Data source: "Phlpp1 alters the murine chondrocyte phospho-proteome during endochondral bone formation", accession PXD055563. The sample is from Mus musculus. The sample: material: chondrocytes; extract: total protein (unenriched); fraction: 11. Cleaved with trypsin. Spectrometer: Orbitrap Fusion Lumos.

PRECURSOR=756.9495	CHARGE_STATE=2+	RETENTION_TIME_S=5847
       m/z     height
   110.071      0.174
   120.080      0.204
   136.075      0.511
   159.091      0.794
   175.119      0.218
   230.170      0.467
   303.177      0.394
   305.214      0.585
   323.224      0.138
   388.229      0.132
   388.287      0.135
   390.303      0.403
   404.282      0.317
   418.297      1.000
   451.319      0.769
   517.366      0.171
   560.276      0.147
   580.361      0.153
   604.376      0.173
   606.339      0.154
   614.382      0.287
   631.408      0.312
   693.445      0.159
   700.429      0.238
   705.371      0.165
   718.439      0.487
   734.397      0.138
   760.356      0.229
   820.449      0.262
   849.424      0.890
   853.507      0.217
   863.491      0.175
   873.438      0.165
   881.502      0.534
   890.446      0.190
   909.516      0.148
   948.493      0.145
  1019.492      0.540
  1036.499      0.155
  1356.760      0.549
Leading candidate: [TMTpro]-LWSELEK[TMTpro]
Probability: 0.99
Modifications: a TMTpro tag on the N-terminus and a TMTpro tag on K7 | Chemical formula: C58[13C]14H115N11[15N]4O19 | Matched intensity: 34% | Protein: Golgb1 protein (Golgb1, B2RWW2) | Residues: 2827-2833 | Protein's organism: Mus musculus | Order taken from the database: S3-E4
Marked peaks: y1 at 451.319 | y2 at 580.361 | y3 at 693.445 | y5 at 909.516 | b1 at 418.297 | b2 at 604.376 | b4 at 820.449 | a1 at 390.303 | Imm-W at 159.091 | whole tag at 305.214